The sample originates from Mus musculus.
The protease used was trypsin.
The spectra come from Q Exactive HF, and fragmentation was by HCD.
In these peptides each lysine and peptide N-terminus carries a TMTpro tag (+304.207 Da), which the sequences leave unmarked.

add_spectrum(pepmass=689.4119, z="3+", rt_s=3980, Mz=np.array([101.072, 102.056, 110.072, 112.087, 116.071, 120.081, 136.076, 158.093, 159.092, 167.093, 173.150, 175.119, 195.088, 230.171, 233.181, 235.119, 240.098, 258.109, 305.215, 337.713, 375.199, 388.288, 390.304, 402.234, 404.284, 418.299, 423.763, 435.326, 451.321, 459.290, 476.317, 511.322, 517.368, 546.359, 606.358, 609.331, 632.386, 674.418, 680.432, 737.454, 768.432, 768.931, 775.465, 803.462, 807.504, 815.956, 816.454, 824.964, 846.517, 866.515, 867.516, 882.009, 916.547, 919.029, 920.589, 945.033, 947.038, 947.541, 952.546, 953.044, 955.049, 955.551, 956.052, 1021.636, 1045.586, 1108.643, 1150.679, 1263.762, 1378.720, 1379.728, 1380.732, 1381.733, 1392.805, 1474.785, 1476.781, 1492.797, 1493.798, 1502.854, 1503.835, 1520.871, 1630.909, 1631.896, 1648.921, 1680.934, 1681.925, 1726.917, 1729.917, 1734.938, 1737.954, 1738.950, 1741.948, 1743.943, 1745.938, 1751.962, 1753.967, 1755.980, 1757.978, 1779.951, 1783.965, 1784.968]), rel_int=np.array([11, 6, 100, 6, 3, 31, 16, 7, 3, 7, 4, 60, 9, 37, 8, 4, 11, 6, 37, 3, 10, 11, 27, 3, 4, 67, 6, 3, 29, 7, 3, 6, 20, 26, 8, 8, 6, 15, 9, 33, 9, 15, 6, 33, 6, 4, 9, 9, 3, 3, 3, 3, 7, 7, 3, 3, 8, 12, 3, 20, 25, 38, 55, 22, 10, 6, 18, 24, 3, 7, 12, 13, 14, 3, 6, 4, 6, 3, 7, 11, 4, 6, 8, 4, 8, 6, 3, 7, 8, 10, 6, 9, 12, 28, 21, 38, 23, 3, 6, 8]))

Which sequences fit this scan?
LQQEIETLKAER
Confidence: 99%
Alternative assignments: n/a

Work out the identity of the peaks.
418.30  b1
175.12  y1
305.22  whole tag
803.46  b4
390.30  a1
546.36  b2
1263.76  y8
1021.64  y6
1150.68  y7
674.42  b3
1392.81  y9
101.07  imm. Q
1520.87  y10
375.20  y3
1045.59  b6
824.96  y11 2+
816.45  y11-NH3 2+
1648.92  y11
158.09  y1-NH3
1503.84  y10-NH3
916.55  b5
102.06  imm. E
807.50  y4
632.39  y8 2+
112.09  imm. R-NH3
775.47  a4
511.32  y6 2+
1631.90  y11-NH3
1630.91  y11-H2O
815.96  y11-H2O 2+
920.59  y5
846.52  b9 2+
1502.85  y10-H2O

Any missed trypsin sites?
missed=1; after K9.

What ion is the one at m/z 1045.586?
m/z 1045.586 is b6: the first 6 residues (LQQEIE), charge 1+.